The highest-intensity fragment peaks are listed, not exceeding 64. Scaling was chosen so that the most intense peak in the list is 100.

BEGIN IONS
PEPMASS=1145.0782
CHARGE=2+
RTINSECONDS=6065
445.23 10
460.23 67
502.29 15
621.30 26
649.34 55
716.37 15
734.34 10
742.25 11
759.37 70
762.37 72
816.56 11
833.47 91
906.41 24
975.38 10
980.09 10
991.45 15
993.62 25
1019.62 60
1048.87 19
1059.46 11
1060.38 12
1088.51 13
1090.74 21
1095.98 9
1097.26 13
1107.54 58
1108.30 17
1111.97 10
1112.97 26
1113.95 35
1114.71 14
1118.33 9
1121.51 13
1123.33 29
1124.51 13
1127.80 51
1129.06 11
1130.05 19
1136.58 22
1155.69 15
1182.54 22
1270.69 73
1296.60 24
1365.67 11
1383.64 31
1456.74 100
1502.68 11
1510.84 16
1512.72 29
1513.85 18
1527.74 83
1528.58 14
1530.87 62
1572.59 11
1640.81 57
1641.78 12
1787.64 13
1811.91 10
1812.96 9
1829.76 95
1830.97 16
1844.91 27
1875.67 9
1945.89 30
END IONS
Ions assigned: y4 460.23, y7 +PSD 759.37, y8 +F 906.41, y9 +S 993.62, y10 +N 1107.54, y11 +Y 1270.69, y12 +W 1456.74, y13 +A 1527.74, y14 +L 1640.81, y15 +F 1787.64, y16 +G 1844.91, y17 +T 1945.89, b2 +[+229.1629]-NT 445.23, b3 +G 502.29, b4 +F 649.34, b5 +L 762.37, b6 +A 833.47, b7 +W 1019.62, b8 +Y 1182.54, b9 +N 1296.60, b10 +S 1383.64, b11 +F 1530.87, b14 +PSD 1829.76, b6-17 816.56, b10-18 1365.67, b11-18 1512.72, b14-18 1811.91, a4 621.30, a5 734.34, a7 991.45, b11-18 iso1 1513.85, y13 iso1 1528.58, y14 iso1 1641.78, b14-18 iso1 1812.96
Candidate sequences:
1. [+229.1629]-NTGFLAWYNSFPSDATLR, high, 99%
PTMs: a TMT 6/10/11-plex tag on the N-terminus | Theoretical neutral mass: 2288.1429 Da | Share of listed intensity explained: 73% | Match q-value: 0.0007 | Precursor neutral mass: 2288.142 Da | Specificity: one end was not made by the enzyme

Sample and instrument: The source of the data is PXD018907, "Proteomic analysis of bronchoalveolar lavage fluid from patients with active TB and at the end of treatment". Sample organism: Homo sapiens. Exploratory study of the host proteome in bronchoalveolar lavage fluid supernatant from tuberculosis patients, comparing active pretreatment TB cases with clinically cured patients at the end of standard 6-month therapy (one of whom later relapsed). All ten patient samples were multiplexed in a single TMT 10-plex set and fractionated into 10 fractions before LC-MS. Experimental condition: material: bronchoalveolar lavage fluid supernatant; mixed groups: active TB pretreatment and end of treatment in one TMT set; extract: albumin and IgG depleted, C18 StageTip fractionated peptides; fraction: fraction 8. Digest: trypsin. Fragmentation by CID; spectra measured on Orbitrap Fusion Lumos. Fragments were measured at unit resolution, so match them within 0.5 m/z.